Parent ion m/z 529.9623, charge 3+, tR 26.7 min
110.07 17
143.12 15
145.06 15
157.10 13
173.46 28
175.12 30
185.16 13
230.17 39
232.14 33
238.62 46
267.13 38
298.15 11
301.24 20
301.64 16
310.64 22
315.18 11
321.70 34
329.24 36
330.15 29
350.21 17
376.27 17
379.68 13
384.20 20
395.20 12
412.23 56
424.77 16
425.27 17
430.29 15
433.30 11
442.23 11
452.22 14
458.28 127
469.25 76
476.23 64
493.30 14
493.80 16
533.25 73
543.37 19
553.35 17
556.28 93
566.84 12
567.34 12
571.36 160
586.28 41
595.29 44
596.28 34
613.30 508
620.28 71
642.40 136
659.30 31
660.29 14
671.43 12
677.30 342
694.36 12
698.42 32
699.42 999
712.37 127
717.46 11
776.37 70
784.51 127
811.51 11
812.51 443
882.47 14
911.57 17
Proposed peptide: [TMT6plex]-VELAGLVGSGPM[Oxidation]GR
Chance of being right: 99%
Other contenders: none found
Modifications: a TMT 6/10/11-plex tag on the N-terminus and oxidation on M12
Chemical formula: C65[13C]4H119N18[15N]O21S
Share of listed intensity explained: 88%
Bonds covered: 12 of 13
Measured neutral mass: 1586.865 Da
Residues the ladder does not order: P11-M12
Fragment ions: 175.12: y1; 232.14: y2; 476.23: y4; 238.62: y4^2+; 533.25: y5; 267.13: y5^2+; 620.28: y6; 310.64: y6^2+; 677.30: y7; 776.37: y8; 329.24: b1; 458.28: b2; 571.36: b3; 642.40: b4; 699.42: b5; 812.51: b6; 911.57: b7; 315.18: y3-64; 412.23: y4-64; 469.25: y5-64; 556.28: y6-64; 301.64: y6-18^2+; 613.30: y7-64; 659.30: y7-18; 330.15: y7-18^2+; 712.37: y8-64; 379.68: y8-18^2+; 882.47: y10-64; 553.35: b3-18; 301.24: a1; 430.29: a2; 543.37: a3; 784.51: a6; 145.06: int. GS; 157.10: int. VG; 230.17: intact tag

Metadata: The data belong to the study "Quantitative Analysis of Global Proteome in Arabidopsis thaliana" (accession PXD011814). Derived from Arabidopsis thaliana. Experimental condition: material: seedling. Digestion of the proteins employed trypsin. Instrument used: Q Exactive. Fragmentation used: HCD.